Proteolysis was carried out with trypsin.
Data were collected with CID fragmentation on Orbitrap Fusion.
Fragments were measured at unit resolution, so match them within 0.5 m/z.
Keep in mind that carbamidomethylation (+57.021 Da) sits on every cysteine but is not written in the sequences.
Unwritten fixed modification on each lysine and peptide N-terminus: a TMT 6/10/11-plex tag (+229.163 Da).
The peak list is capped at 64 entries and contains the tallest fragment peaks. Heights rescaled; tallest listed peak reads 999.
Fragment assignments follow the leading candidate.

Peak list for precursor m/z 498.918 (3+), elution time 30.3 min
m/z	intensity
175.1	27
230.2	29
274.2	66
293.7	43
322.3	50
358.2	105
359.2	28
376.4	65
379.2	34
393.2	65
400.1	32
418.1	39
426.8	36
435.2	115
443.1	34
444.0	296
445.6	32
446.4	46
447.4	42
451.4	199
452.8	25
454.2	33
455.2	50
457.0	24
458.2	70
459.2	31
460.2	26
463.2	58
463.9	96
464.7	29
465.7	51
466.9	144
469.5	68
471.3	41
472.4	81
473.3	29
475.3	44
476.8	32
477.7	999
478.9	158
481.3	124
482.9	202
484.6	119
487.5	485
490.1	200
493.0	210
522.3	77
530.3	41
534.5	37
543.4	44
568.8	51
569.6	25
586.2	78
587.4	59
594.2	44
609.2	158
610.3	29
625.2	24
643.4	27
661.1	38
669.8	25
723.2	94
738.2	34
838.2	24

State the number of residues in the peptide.
It contains 11 residues.

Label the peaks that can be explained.
mz,ion
175.1,y1
393.2,y3
426.8,y7++
444.0,b6++
455.2,y8++
458.2,b2
487.5,b7++
493.0,p-H2O+++
522.3,y4
568.8,y10++
586.2,b3
609.2,y5
610.3,y5 13C
643.4,b4
738.2,y6

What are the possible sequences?
1. EVQGNESEAFR: almost certain, 99%

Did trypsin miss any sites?
No missed cleavages.